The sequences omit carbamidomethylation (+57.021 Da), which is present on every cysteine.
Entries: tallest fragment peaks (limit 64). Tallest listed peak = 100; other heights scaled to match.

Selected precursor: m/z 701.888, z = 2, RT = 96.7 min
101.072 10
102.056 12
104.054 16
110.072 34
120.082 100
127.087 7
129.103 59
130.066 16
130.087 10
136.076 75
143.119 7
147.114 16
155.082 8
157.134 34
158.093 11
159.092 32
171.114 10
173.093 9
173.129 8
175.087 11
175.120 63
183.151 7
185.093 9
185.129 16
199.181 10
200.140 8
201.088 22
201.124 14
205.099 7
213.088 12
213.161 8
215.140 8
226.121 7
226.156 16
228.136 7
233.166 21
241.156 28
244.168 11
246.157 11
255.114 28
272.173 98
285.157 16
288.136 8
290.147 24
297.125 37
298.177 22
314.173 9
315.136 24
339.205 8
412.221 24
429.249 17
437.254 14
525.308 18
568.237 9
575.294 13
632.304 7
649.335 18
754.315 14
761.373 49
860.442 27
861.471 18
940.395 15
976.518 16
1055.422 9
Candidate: EALLDVIPDVYR
Conf.: 99%
Modifications: none; Intensity explained: 19%; Cleavages seen: 6 of 11; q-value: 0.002; Measured neutral mass: 1401.761 Da
Peak identities: 102.06 a1 | 136.08 imm Y | 158.09 y1-NH3 | 173.09 a2 | 175.12 y1 | 201.09 b2 | 314.17 b3 | 437.25 y3 | 632.30 y5-NH3 | 649.34 y5 | 976.52 y8

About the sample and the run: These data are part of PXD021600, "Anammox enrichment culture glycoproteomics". The study's record names Candidatus Kuenenia stuttgartensis and Candidatus Brocadia sapporoensis. Sample details: material: enrichment culture biomass. Enzymatic digestion was performed using trypsin. Spectra were recorded on Q Exactive using HCD fragmentation.